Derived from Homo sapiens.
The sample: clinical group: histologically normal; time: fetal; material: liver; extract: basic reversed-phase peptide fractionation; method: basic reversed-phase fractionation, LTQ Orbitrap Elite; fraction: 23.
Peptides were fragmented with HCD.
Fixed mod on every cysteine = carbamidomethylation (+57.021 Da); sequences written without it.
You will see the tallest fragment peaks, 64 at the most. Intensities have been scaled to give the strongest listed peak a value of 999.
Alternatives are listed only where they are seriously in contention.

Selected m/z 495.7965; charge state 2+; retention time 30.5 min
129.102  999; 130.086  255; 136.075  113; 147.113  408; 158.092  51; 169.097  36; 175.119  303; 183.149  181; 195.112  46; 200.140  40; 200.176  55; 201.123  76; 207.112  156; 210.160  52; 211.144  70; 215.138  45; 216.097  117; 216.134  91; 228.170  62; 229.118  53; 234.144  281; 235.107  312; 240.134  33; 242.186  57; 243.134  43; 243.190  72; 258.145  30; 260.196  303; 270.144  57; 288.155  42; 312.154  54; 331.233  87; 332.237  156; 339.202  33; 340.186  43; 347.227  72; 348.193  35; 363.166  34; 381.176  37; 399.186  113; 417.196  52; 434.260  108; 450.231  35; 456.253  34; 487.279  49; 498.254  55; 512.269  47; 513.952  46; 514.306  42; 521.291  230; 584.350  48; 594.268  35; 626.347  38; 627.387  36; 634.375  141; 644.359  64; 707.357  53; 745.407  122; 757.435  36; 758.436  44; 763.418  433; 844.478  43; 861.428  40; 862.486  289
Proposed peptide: KVEISSLSK
Match probability: 0.80
Alternative assignments: KVQ[+0.9840]ISSSLK, probability 0.10
Precursor neutral mass: 989.578 Da
Fragment matches for the leading candidate:
147.113: y1
234.144: y2
347.227: y3
434.260: y4
521.291: y5
634.375: y6
763.418: y7
862.486: y8
228.170: b2
644.359: b6
844.478: b8
129.102: y1-18
130.086: y1-17
216.134: y2-18
745.407: y7-18
210.160: b2-18
211.144: b2-17
339.202: b3-18
340.186: b3-17
626.347: b6-18
200.176: a2
487.279: p-17^2
201.123: int(IS)
215.138: int(EI-28)
229.118: int(VE)
243.134: int(EI)
270.144: int(ISS-18)
288.155: int(ISS)
417.196: int(EISS)